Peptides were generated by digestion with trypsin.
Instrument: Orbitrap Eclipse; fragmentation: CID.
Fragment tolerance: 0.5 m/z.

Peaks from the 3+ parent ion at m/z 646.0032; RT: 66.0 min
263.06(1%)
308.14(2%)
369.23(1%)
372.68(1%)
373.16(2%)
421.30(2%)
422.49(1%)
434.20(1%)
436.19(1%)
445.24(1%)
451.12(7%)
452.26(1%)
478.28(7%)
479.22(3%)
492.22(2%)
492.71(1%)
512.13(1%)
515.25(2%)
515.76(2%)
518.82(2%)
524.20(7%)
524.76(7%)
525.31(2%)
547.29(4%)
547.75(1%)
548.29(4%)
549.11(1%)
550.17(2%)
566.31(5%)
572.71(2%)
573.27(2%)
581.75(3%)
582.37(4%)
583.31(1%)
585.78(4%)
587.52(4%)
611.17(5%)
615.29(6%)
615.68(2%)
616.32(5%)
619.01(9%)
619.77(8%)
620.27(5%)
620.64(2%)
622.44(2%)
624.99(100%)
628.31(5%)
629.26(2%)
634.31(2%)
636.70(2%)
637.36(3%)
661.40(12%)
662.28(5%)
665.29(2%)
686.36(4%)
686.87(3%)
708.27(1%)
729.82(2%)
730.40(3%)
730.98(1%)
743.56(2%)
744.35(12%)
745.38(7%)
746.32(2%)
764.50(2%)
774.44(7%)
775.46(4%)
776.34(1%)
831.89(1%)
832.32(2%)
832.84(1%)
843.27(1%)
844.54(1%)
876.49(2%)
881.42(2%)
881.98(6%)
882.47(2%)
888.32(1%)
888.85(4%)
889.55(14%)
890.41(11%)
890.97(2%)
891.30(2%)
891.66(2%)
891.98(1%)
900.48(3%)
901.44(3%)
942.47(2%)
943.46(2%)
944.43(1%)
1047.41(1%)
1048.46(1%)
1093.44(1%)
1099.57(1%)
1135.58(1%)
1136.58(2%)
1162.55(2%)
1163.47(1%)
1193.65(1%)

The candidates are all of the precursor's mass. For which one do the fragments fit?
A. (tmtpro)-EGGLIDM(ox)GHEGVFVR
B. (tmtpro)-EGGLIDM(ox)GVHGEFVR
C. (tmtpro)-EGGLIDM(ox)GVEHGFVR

(tmtpro)-EGGLIDM(ox)GVEHGFVR, candidate C.

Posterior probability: 0.99
Fragment matches: 889.55 (b6); 744.35 (y6); 661.40 (b4); 524.20 (y9²⁺); 774.44 (b5); 745.38 (y6 13C); 478.28 (y4); 615.29 (y5); 662.28 (b4 13C); 547.29 (b8²⁺); 775.46 (b5 13C); 900.48 (y8); 479.22 (y4 13C); 581.75 (y10²⁺); 308.14 (y5²⁺); 881.42 (b14²⁺); 518.82 (b7²⁺); 729.82 (b11²⁺)